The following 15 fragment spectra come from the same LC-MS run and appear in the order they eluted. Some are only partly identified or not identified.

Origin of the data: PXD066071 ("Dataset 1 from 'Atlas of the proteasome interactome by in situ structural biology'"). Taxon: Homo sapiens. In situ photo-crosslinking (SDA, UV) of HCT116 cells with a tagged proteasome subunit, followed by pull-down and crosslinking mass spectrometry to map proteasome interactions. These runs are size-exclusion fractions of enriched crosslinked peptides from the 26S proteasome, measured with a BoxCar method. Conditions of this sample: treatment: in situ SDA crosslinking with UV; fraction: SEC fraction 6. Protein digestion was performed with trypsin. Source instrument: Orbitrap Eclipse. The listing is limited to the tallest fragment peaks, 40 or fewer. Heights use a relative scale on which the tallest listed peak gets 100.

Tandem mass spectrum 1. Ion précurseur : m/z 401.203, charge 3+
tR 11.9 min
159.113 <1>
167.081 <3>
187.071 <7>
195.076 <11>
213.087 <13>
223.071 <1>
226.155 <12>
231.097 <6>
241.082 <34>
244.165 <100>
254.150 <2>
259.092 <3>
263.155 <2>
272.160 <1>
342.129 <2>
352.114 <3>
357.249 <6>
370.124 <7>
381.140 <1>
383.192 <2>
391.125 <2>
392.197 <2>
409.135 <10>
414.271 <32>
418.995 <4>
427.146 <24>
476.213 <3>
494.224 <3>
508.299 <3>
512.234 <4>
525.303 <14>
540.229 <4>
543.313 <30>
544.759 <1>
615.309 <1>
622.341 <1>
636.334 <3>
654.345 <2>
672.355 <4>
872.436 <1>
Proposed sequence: LSESYNPHVR [75%]
Neutral mass: 1200.587 Da
Ion assignments: 508.299 = y4; 544.759 = y9++; 622.341 = y5; 872.436 = y7

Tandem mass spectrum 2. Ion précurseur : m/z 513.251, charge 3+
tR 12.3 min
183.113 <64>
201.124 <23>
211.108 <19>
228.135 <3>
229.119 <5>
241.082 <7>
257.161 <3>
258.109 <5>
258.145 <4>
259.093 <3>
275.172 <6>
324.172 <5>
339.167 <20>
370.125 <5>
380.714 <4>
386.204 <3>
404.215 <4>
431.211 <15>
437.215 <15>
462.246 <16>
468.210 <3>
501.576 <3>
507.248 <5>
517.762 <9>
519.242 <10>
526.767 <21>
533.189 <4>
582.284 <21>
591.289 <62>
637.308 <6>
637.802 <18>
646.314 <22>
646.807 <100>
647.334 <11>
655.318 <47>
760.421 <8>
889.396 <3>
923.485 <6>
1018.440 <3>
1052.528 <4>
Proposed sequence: EVQEEYIKDEQK [99%]
Backbone bonds with an ion: 9 of 11
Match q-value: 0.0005
Organism: Homo sapiens
Neutral mass: 1536.731 Da
Peptide ends: one end was not made by the enzyme
Order not fixed by the main ion series: E1-V2, Q11-K12
Ion assignments: 201.124 = a2; 211.108 = b2-H2O; 228.135 = internal-VQ; 229.119 = b2; 241.082 = internal-EE-H2O; 257.161 = y2-H2O; 258.109 = internal-QE; 258.145 = y2-NH3; 259.093 = internal-EE; 275.172 = y2; 324.172 = y5++; 339.167 = b3-H2O; 380.714 = y6++; 386.204 = y3-H2O; 404.215 = y3; 437.215 = y10+++; 462.246 = y7++; 468.210 = b4-H2O; 507.248 = parent-H2O+++; 517.762 = y8-H2O++; 519.242 = y4; 526.767 = y8++; 582.284 = y9-H2O++; 591.289 = y9++; 646.314 = y10-H2O++; 646.807 = y10-NH3++; 647.334 = y5; 655.318 = y10++; 760.421 = y6; 923.485 = y7; 1052.528 = y8

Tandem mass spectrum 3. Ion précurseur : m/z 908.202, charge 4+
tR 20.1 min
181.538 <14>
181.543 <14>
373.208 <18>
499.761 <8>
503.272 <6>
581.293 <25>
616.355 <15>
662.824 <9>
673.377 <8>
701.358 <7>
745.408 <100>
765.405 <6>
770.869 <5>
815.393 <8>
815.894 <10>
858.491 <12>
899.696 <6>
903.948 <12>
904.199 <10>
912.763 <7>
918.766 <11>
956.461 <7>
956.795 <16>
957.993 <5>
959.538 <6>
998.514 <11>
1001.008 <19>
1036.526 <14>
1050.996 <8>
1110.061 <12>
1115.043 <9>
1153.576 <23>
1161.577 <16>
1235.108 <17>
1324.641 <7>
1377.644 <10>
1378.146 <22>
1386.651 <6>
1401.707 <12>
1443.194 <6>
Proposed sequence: RGW[Trp->Kynurenin]VLGPNNYYSFASQQQKPEDTTIPSTELAK [35%]
Neutral mass: 3628.779 Da
Ion assignments: 373.208 = y7++; 499.761 = b9++; 503.272 = b4; 581.293 = b10++; 616.355 = b5; 662.824 = b11++; 673.377 = b6; 701.358 = y13++; 745.408 = y7; 765.405 = y14++; 770.869 = b13-H2O++; 815.393 = b14++; 815.894 = b14++ isotope; 858.491 = y8; 903.948 = parent-NH3++++; 904.199 = parent-NH3++++ isotope; 959.538 = y9; 998.514 = b9; 1001.008 = y18++; 1036.526 = y19++; 1050.996 = b18++; 1110.061 = y20++; 1115.043 = b19++; 1153.576 = y21++; 1161.577 = b10; 1235.108 = y22++; 1324.641 = b11; 1377.644 = b24-H2O++; 1378.146 = b24-NH3++; 1386.651 = b24++; 1401.707 = y13; 1443.194 = b25++

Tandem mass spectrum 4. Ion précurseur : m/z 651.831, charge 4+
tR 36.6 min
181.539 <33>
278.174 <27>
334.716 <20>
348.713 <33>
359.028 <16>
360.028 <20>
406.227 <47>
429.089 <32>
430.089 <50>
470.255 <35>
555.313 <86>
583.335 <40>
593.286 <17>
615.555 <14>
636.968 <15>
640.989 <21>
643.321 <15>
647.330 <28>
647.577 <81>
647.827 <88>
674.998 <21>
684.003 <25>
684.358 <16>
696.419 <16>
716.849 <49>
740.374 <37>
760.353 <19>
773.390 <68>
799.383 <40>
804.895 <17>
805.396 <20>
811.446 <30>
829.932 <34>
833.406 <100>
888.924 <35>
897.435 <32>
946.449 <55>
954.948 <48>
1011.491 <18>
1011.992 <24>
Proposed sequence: KFHGILDQGEGVLIIFDEPPVDK, carrying a calcium ion in place of two protons (+37.947 Da) at an undetermined site [90%]
Organism: Homo sapiens
Neutral mass: 2603.295 Da
Ion assignments: 348.713 = b6++; 406.227 = b7++; 470.255 = b4; 555.313 = y5; 583.335 = b5; 640.989 = b17+++; 647.330 = parent-H2O++++; 647.577 = parent-NH3++++; 647.827 = parent-NH3++++ isotope; 684.003 = b18+++; 684.358 = y6; 696.419 = b6; 716.849 = b13++; 773.390 = b14++; 799.383 = y7; 804.895 = y14++; 805.396 = y14++ isotope; 811.446 = b7; 829.932 = b15++; 833.406 = y15++; 888.924 = y16-NH3++; 897.435 = y16++; 946.449 = y8; 954.948 = y17++; 1011.491 = y18++; 1011.992 = y18++ isotope

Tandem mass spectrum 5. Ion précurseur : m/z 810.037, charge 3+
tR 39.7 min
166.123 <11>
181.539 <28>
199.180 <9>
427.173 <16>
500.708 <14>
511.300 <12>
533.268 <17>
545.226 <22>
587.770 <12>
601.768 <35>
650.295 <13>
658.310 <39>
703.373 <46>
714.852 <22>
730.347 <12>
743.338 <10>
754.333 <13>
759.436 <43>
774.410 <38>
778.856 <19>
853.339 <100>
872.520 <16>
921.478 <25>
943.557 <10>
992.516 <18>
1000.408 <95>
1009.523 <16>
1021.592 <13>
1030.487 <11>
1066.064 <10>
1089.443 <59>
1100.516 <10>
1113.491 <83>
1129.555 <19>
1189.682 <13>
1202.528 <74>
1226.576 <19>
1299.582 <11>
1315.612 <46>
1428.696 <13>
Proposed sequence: DRTSGNVEDDLIIFPDDCEFK [90%]
Backbone bonds with an ion: 6 of 20
Organism: Homo sapiens
Neutral mass: 2427.089 Da
Order not fixed by the main ion series: D1-V7, E8-D10, P15-K21
Ion assignments: 427.173 = y7++; 500.708 = y8++; 545.226 = b10++; 601.768 = b11++; 658.310 = b12++; 714.852 = b13++; 730.347 = b7; 853.339 = y7; 1000.408 = y8; 1089.443 = b10; 1113.491 = y9; 1202.528 = b11; 1226.576 = y10; 1315.612 = b12; 1428.696 = b13

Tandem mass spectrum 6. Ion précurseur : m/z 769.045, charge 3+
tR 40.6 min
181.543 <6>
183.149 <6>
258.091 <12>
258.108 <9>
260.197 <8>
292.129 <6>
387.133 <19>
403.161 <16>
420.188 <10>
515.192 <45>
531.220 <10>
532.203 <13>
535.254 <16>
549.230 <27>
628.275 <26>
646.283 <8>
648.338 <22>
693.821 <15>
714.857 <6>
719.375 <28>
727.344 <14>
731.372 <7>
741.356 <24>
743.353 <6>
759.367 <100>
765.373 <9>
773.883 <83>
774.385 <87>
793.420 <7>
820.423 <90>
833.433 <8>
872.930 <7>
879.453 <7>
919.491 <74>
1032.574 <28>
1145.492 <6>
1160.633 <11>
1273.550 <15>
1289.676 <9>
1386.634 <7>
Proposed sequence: QYQEPIPC[Carbamidomethyl]EQLVTALC[Carbamidomethyl]DIK [99%]
Backbone bonds with an ion: 14 of 18
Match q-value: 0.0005
Organism: Homo sapiens
Neutral mass: 2304.113 Da
Peptide ends: one end was not made by the enzyme
Order not fixed by the main ion series: Q1-Y2, P7-C8, C16-D17, I18-K19
Ion assignments: 258.091 = internal-PC[Carbamidomethyl]; 258.108 = internal-QE; 260.197 = y2; 292.129 = b2; 387.133 = internal-PC[Carbamidomethyl]E; 403.161 = b3-NH3; 420.188 = b3; 515.192 = internal-PC[Carbamidomethyl]EQ; 531.220 = b4-H2O; 532.203 = b4-NH3; 535.254 = y4; 549.230 = b4; 628.275 = b5-H2O; 646.283 = b5; 648.338 = y5; 719.375 = y6; 727.344 = internal-PC[Carbamidomethyl]EQLV; 731.372 = a6; 741.356 = b6-H2O; 759.367 = b6; 765.373 = y13-NH3++; 773.883 = y13++; 774.385 = y13++ isotope; 820.423 = y7; 919.491 = y8; 1032.574 = y9; 1145.492 = b9; 1160.633 = y10; 1273.550 = b10; 1289.676 = y11; 1386.634 = b11

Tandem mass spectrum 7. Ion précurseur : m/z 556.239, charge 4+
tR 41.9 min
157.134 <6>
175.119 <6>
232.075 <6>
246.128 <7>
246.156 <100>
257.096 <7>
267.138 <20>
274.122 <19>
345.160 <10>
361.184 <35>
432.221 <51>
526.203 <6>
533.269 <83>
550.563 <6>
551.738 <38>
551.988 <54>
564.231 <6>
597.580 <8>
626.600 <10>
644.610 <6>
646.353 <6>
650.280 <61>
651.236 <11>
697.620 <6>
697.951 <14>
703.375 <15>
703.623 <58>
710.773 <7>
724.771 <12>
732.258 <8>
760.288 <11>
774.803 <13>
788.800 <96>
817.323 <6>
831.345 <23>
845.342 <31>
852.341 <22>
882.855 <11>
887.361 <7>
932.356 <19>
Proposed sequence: IC[Carbamidomethyl]ALDDNVC[Carbamidomethyl]MAFAGLTADAR plus a calcium ion in place of two protons (+37.947 Da), site not determined [90%]
Organism: Homo sapiens
Neutral mass: 2220.927 Da
Ion assignments: 175.119 = y1; 232.075 = internal-C[Carbamidomethyl]A; 246.128 = a2; 246.156 = y2; 267.138 = y5++; 274.122 = b2; 345.160 = b3; 361.184 = y3; 432.221 = y4; 533.269 = y5; 551.738 = parent-H2O++++; 551.988 = parent-NH3++++; 646.353 = y6; 703.375 = y7; 882.855 = y16++

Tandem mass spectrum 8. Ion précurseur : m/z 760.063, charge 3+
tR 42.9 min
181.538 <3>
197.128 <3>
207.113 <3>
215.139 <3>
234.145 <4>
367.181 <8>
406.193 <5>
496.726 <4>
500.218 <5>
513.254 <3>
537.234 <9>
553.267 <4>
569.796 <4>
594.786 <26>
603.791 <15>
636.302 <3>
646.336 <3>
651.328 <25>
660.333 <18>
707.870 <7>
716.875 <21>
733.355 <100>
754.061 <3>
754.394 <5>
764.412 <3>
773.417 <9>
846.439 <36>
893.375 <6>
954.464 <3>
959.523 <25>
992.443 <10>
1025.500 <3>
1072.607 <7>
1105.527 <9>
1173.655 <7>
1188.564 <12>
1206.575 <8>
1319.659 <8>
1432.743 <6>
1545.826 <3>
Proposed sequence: YAGSNREDVLTLLLPVMGDSK [99%]
Backbone bonds with an ion: 11 of 20
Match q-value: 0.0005
Organism: Homo sapiens
Neutral mass: 2277.167 Da
Peptide ends: one end was not made by the enzyme
Order not fixed by the main ion series: Y1-D8, G18-D19, S20-K21
Ion assignments: 197.128 = internal-PV; 207.113 = a2; 215.139 = internal-LT; 234.145 = y2; 367.181 = y7++; 406.193 = y4; 496.726 = b9++; 500.218 = internal-PVMGD; 537.234 = y5; 553.267 = b10++; 594.786 = b11-H2O++; 603.791 = b11++; 636.302 = y6; 651.328 = b12-H2O++; 660.333 = b12++; 707.870 = b13-H2O++; 716.875 = b13++; 733.355 = y7; 754.061 = parent-H2O+++; 754.394 = parent-NH3+++; 764.412 = b14-H2O++; 773.417 = b14++; 846.439 = y8; 893.375 = b8; 959.523 = y9; 992.443 = b9; 1072.607 = y10; 1105.527 = b10; 1173.655 = y11; 1188.564 = b11-H2O; 1206.575 = b11; 1319.659 = b12; 1432.743 = b13; 1545.826 = b14

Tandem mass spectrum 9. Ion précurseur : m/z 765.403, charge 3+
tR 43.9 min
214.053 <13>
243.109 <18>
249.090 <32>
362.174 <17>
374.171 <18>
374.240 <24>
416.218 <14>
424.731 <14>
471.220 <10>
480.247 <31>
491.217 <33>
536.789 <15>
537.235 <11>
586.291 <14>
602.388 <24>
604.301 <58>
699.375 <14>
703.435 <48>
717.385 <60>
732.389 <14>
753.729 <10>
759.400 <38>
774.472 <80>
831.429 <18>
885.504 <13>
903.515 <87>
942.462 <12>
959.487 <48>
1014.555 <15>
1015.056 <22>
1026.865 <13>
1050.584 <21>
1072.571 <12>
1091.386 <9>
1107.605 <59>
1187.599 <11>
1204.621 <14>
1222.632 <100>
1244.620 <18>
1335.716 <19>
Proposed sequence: unassigned
Neutral mass: 2293.187 Da

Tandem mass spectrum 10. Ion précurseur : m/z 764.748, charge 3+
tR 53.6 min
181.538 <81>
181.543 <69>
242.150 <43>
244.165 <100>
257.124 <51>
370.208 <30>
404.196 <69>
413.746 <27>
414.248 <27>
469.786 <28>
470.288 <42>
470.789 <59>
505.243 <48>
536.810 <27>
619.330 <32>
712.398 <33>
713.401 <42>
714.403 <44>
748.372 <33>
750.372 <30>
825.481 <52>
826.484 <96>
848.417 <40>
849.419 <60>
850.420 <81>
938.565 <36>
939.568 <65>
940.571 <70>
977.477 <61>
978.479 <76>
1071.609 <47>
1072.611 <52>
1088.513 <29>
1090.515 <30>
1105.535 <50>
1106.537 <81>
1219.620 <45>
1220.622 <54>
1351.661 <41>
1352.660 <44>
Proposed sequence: not identified
Neutral mass: 2291.222 Da

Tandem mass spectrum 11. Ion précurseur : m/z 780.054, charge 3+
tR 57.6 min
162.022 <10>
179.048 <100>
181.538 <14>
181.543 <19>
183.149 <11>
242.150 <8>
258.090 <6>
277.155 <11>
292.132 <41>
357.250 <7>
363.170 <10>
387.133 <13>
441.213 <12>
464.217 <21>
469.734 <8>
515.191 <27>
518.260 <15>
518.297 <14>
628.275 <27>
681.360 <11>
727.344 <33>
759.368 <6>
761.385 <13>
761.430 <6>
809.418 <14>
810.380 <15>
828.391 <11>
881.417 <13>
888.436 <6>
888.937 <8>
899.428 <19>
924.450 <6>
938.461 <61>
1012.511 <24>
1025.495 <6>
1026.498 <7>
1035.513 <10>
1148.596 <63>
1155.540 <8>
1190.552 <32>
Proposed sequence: YLLQYQEPIPC[Carbamidomethyl]EQLVTALC[Carbamidomethyl] [99%]
Backbone bonds with an ion: 11 of 18
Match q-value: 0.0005
Organism: Homo sapiens
Neutral mass: 2337.140 Da
Peptide ends: one end was not made by the enzyme
Order not fixed by the main ion series: Y1-L2, L3-Q4, P10-V15
Ion assignments: 179.048 = y1; 242.150 = internal-LQ; 258.090 = internal-PC[Carbamidomethyl]; 277.155 = b2; 292.132 = y2; 363.170 = y3; 387.133 = internal-PC[Carbamidomethyl]E; 464.217 = y4; 515.191 = internal-PC[Carbamidomethyl]EQ; 518.297 = b4; 628.275 = internal-PC[Carbamidomethyl]EQL; 681.360 = b5; 727.344 = internal-PC[Carbamidomethyl]EQLV; 809.418 = b6; 938.461 = b7; 1035.513 = b8; 1148.596 = b9; 1190.552 = y10

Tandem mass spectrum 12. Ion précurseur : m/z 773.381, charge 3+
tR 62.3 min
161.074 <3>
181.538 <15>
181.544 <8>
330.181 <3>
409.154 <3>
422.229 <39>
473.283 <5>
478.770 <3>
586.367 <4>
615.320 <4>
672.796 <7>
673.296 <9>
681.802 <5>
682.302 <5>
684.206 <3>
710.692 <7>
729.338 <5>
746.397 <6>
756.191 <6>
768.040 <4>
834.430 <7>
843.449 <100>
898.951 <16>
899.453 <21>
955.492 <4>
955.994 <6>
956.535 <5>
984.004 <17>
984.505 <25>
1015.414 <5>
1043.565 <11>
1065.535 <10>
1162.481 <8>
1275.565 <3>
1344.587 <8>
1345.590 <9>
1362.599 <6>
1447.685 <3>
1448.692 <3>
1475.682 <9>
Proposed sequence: GMYGIENEVFLSLPC[Carbamidomethyl]ILNAR, carrying a sodium ion in place of a proton (+21.982 Da) at an undetermined site [90%]
Organism: Homo sapiens
Neutral mass: 2317.121 Da
Ion assignments: 161.074 = a2; 409.154 = b4; 422.229 = y7++; 473.283 = y4; 478.770 = y8++; 586.367 = y5; 710.692 = y18+++; 746.397 = y6; 834.430 = y14++; 843.449 = y7; 898.951 = y15++; 899.453 = y15++ isotope; 955.492 = y16++; 955.994 = y16++ isotope; 956.535 = y8; 984.004 = y17++; 984.505 = y17++ isotope; 1015.414 = b9; 1043.565 = y9; 1065.535 = y18++; 1162.481 = b10; 1275.565 = b11; 1344.587 = b12-H2O; 1345.590 = b12-H2O isotope; 1362.599 = b12; 1447.685 = a13; 1448.692 = a13 isotope; 1475.682 = b13

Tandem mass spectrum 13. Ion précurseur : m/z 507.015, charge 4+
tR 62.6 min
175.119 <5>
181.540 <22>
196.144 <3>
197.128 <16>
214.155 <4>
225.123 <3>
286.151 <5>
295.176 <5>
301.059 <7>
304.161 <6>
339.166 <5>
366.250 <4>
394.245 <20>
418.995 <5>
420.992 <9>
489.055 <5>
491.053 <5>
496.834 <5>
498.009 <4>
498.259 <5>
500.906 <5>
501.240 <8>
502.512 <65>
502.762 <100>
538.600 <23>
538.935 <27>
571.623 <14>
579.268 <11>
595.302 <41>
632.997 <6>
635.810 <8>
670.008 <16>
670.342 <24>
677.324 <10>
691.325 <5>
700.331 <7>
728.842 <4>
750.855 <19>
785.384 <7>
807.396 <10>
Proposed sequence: unassigned
Neutral mass: 2024.031 Da

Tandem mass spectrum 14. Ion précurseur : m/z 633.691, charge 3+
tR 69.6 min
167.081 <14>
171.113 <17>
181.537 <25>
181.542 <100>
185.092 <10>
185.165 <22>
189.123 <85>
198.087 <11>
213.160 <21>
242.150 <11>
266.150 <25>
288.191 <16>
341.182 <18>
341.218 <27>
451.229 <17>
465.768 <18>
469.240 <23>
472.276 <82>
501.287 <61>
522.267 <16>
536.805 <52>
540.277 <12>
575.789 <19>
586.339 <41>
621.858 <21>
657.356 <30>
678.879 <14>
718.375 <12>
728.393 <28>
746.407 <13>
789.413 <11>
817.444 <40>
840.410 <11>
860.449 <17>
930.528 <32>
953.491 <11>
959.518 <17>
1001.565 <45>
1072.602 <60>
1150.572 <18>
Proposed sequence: LVQIEYALAAVAGGAPSVGI [99%]
Backbone bonds with an ion: 12 of 19
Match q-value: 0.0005
Organism: Homo sapiens
Neutral mass: 1898.051 Da
Peptide ends: one end was not made by the enzyme
Order not fixed by the main ion series: L1-V2, I4-Y6, G13-A15, P16-S17, G19-I20
Ion assignments: 167.081 = internal-PS-H2O; 171.113 = y2-H2O; 185.092 = internal-PS; 185.165 = a2; 189.123 = y2; 213.160 = b2; 242.150 = internal-QI; 288.191 = y3; 341.182 = internal-PSVG; 341.218 = b3; 472.276 = y5; 657.356 = y8; 728.393 = y9; 746.407 = b6; 817.444 = b7; 930.528 = b8; 1001.565 = b9; 1072.602 = b10

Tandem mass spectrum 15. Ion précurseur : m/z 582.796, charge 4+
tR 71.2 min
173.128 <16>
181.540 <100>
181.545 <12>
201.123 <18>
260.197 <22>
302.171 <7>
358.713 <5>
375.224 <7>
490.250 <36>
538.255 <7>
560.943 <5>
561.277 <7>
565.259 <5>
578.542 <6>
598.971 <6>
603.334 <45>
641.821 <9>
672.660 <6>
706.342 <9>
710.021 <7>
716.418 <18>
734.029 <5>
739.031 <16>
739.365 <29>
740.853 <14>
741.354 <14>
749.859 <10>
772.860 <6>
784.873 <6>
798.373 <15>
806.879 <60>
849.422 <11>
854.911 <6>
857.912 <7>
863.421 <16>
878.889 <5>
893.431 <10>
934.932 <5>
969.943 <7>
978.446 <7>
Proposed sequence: ISLTQAGLEALFESNLLDDLK with a calcium ion in place of two protons (+37.947 Da) (unlocalised) [40%]
Neutral mass: 2327.155 Da
Ion assignments: 173.128 = a2; 201.123 = b2; 260.197 = y2; 302.171 = y5++; 358.713 = y6++; 375.224 = y3; 490.250 = y4; 578.542 = parent-NH3++++; 603.334 = y5; 716.418 = y6; 772.860 = y13++; 857.912 = y15++; 893.431 = y16++